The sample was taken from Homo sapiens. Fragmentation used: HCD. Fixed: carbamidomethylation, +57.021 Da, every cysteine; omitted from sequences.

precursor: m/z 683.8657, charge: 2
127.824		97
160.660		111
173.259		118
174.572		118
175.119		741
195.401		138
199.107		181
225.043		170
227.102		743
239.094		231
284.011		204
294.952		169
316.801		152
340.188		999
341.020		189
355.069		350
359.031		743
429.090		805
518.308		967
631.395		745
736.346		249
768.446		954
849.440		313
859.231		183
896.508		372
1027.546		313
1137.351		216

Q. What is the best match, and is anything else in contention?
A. PELMQHLGASKR
Confidence: 0.99

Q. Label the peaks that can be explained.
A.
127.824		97 ?
160.660		111 ?
173.259		118 ?
174.572		118 ?
175.119		741 y(1)+
195.401		138 ?
199.107		181 a(2)+
225.043		170 ?
227.102		743 b(2)+
239.094		231 ?
284.011		204 ?
294.952		169 ?
316.801		152 ?
340.188		999 b(3)+
341.020		189 ?
355.069		350 ?
359.031		743 ?
429.090		805 ?
518.308		967 y(5)+
631.395		745 y(6)+
736.346		249 b(6)+
768.446		954 y(7)+
849.440		313 b(7)+
859.231		183 ?
896.508		372 y(8)+
1027.546		313 y(9)+
1137.351		216 ?